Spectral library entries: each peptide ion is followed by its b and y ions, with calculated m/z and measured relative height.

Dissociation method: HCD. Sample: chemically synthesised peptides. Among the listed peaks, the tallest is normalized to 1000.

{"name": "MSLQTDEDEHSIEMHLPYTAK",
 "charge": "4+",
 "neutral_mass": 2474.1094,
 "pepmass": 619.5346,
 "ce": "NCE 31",
 "ions": [[1646.667,3,"b14+"],[1515.627,10,"b13+"],[1289.656,101,"y11+"],[1202.624,70,"y10+"],[1089.540,113,"y9+"],[1072.484,91,"y18++"],[1049.409,28,"b9+"],[1008.454,627,"y17++"],[960.497,98,"y8+"],[957.931,142,"y16++"],[920.367,9,"b8+"],[900.417,102,"y15++"],[835.896,10,"y14++"],[829.457,106,"y7+"],[823.837,29,"b14++"],[778.382,158,"y13++"],[753.330,8,"b19+++"],[753.020,22,"y19+++"],[715.325,91,"y18+++"],[713.861,103,"y12++"],[693.796,11,"b12++"],[692.398,382,"y6+"],[676.297,36,"b6+"],[672.639,234,"y17+++"],[645.332,103,"y11++"],[638.956,12,"y16+++"],[601.816,12,"y10++"],[600.614,209,"y15+++"],[579.314,1000,"y5+"],[561.270,218,"b5+"],[557.600,19,"y14+++"],[519.257,14,"y13+++"],[482.261,40,"y4+"],[480.752,115,"y8++"],[460.222,39,"b4+"],[415.232,237,"y7++"],[346.703,20,"y6++"],[332.164,107,"b3+"],[319.198,137,"y3+"],[290.160,104,"y5++"],[277.157,9,"y7+++"],[219.080,505,"b2+"],[218.150,145,"y2+"],[147.113,495,"y1+"]]}

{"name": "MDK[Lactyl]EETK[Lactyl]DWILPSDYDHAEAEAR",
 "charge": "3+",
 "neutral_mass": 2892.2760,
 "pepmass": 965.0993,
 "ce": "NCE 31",
 "ions": [[1772.824,40,"y15+"],[1586.745,57,"y14+"],[1473.661,163,"y13+"],[1420.630,33,"b10+"],[1360.576,814,"y12+"],[1176.492,24,"y10+"],[1121.467,87,"b8+"],[1061.465,28,"y9+"],[1044.487,71,"y17++"],[1006.440,44,"b7+"],[898.401,57,"y8+"],[815.887,161,"b12++"],[806.324,67,"b6+"],[793.876,124,"y14++"],[783.374,262,"y7+"],[737.334,663,"y13++"],[705.276,119,"b5+"],[680.792,1000,"y12++"],[632.265,171,"y11++"],[588.749,62,"y10++"],[576.233,153,"b4+"],[575.278,126,"y5+"],[531.236,46,"y9++"],[447.191,387,"b3+"],[446.236,300,"y4+"],[392.191,97,"y7++"],[246.156,112,"y2+"],[188.103,48,"y3++"],[175.119,575,"y1+"]]}

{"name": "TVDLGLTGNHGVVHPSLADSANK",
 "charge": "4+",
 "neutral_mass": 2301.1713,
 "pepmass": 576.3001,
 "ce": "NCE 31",
 "ions": [[1294.675,14,"y13+"],[1263.669,2,"b13+"],[1237.654,26,"y12+"],[1138.585,29,"y11+"],[1078.540,2,"b22++"],[1039.517,63,"y10+"],[1021.519,2,"b21++"],[942.484,2,"b19++"],[937.479,230,"y19++"],[908.969,47,"y18++"],[902.458,302,"y9+"],[852.427,356,"y17++"],[849.452,17,"b17++"],[805.405,46,"y8+"],[801.903,171,"y16++"],[773.392,9,"y15++"],[734.382,12,"y22+++"],[718.373,84,"y7+"],[716.371,96,"y14++"],[701.359,198,"y21+++"],[663.017,120,"y20+++"],[647.841,41,"y13++"],[632.338,2,"b13++"],[628.659,9,"b19+++"],[625.322,284,"y19+++"],[619.330,51,"y12++"],[606.315,115,"y18+++"],[605.289,112,"y6+"],[569.796,37,"y11++"],[568.620,68,"y17+++"],[534.938,4,"y16+++"],[534.252,36,"y5+"],[520.262,40,"y10++"],[515.930,10,"y15+++"],[486.256,14,"b5+"],[477.916,24,"y14+++"],[451.733,286,"y9++"],[432.230,23,"y13+++"],[419.225,167,"y4+"],[347.177,5,"y10+++"],[316.150,316,"b3+"],[303.148,23,"y6++"],[261.156,134,"y2+"],[201.123,1000,"b2+"],[147.113,170,"y1+"],[131.081,16,"y2++"]]}

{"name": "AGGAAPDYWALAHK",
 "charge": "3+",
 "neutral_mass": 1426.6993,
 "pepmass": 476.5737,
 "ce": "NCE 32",
 "ions": [[1171.589,11,"y10+"],[1100.552,73,"y9+"],[1073.505,6,"b11+"],[1003.500,27,"y8+"],[889.384,3,"b9+"],[888.473,82,"y7+"],[725.409,69,"y6+"],[703.305,6,"b8+"],[678.838,7,"y13++"],[650.328,32,"y12++"],[621.817,26,"y11++"],[586.298,52,"y10++"],[550.780,299,"y9++"],[540.241,6,"b7+"],[539.330,146,"y5+"],[502.253,11,"y8++"],[468.293,1000,"y4+"],[444.740,5,"y7++"],[425.214,20,"b6+"],[363.208,6,"y6++"],[328.162,26,"b5+"],[284.172,135,"y2+"],[257.124,128,"b4+"],[234.650,3,"y4++"],[186.087,301,"b3+"],[147.113,123,"y1+"],[129.066,291,"b2+"]]}

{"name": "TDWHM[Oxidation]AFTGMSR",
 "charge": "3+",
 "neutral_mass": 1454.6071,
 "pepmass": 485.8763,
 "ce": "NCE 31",
 "ions": [[1006.409,11,"b8+"],[916.402,95,"y8+"],[769.366,229,"y7+"],[758.293,179,"b6+"],[698.329,241,"y6+"],[687.255,73,"b5+"],[677.787,65,"y11++"],[620.273,114,"y10++"],[551.261,889,"y5+"],[540.220,14,"b4+"],[527.234,231,"y9++"],[453.184,38,"b7++"],[450.213,1000,"y4+"],[393.191,299,"y3+"],[385.187,18,"y7++"],[379.650,102,"b6++"],[276.134,61,"y5++"],[270.614,29,"b4++"],[262.151,263,"y2+"],[225.610,15,"y4++"],[217.082,382,"b2+"],[197.099,10,"y3++"],[175.119,432,"y1+"]]}

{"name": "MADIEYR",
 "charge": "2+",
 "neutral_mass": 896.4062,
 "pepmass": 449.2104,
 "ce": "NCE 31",
 "ions": [[766.373,777,"y6+"],[695.336,1000,"y5+"],[580.309,312,"y4+"],[467.225,192,"y3+"],[383.690,6,"y6++"],[348.172,14,"y5++"],[338.182,346,"y2+"],[318.112,151,"b3+"],[203.085,286,"b2+"],[175.119,229,"y1+"]]}

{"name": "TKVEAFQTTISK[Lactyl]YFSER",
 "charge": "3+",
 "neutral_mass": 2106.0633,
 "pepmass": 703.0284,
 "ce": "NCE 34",
 "ions": [[1303.653,113,"y10+"],[1202.605,119,"y9+"],[1101.557,339,"y8+"],[1006.520,72,"b9+"],[988.473,1000,"y7+"],[901.441,287,"y6+"],[804.425,162,"b7+"],[701.325,584,"y5+"],[676.366,157,"b6+"],[551.282,137,"y8++"],[538.262,448,"y4+"],[529.298,64,"b5+"],[458.261,65,"b4+"],[451.224,72,"y6++"],[391.194,213,"y3+"],[329.218,51,"b3+"],[230.150,136,"b2+"],[175.119,729,"y1+"]]}

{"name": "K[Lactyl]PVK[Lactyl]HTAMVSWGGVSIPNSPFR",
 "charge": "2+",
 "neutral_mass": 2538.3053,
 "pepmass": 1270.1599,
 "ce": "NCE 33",
 "ions": [[1942.959,265,"y18+"],[1805.900,434,"y17+"],[1704.853,472,"y16+"],[1633.816,236,"y15+"],[1502.775,313,"y14+"],[1403.707,1000,"y13+"],[1316.675,279,"y12+"],[1136.613,144,"b9+"],[1130.595,427,"y11+"],[1037.545,226,"b8+"],[917.484,151,"y8+"],[835.467,246,"b6+"],[734.420,246,"b5+"],[717.368,863,"y6+"],[597.361,179,"b4+"],[397.245,872,"b3+"],[298.176,151,"b2+"],[175.119,251,"y1+"]]}